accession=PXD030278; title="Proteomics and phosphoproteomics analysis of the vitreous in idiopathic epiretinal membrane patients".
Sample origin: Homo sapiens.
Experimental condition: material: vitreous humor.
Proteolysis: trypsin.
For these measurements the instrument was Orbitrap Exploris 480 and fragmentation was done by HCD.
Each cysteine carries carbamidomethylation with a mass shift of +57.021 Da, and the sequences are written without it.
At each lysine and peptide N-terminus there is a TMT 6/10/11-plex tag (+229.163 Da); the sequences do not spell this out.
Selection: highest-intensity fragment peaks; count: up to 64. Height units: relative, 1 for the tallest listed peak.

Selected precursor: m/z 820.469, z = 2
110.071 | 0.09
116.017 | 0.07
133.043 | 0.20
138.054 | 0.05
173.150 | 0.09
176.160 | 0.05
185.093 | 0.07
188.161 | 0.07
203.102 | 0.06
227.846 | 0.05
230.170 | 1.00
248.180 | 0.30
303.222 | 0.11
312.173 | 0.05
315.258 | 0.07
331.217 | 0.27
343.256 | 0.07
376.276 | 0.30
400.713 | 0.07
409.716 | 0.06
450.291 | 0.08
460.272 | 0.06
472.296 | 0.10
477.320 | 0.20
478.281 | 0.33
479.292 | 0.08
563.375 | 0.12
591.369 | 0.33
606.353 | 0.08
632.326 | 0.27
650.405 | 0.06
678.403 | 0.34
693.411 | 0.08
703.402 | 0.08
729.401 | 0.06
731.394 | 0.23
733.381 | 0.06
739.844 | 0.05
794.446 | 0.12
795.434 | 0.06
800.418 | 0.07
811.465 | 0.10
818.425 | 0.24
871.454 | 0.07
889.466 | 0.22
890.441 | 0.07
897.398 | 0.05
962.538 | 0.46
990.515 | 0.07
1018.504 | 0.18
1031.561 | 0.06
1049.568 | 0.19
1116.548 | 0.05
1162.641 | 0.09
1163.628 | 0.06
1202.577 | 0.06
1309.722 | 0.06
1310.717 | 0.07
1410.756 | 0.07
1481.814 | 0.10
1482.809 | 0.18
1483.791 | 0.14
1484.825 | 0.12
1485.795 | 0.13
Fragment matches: 376.276 y1 +K, 477.320 y2 +T, 794.446 y5 +TSE, 962.538 y7 +PA, 1049.568 y8 +S, 1162.641 y9 +L, 1309.722 y10 +F, 331.217 b1 +T, 478.281 b2 +F, 591.369 b3 +L, 678.403 b4 +S, 1163.628 b9, 1031.561 y8-H2O, 460.272 b2-H2O, 303.222 a1, 450.291 a2, 563.375 a3, 650.405 a4, 811.465 prec-H2O 2+, 230.170 intact tag, 1310.717 y10 isotope
Proposed peptides: {"TFLSPATSETK": 0.99}
Calculated mass: 1638.9234 Da
Matched intensity: 50%
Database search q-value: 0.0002
Protein: VWFA and cache domain-containing protein 1 (CACHD1, Q5VU97)
Residues: 284-294
Organism: Homo sapiens
Precursor neutral mass: 1638.923 Da
Stretches of unproven order: P5-A6, T7-E9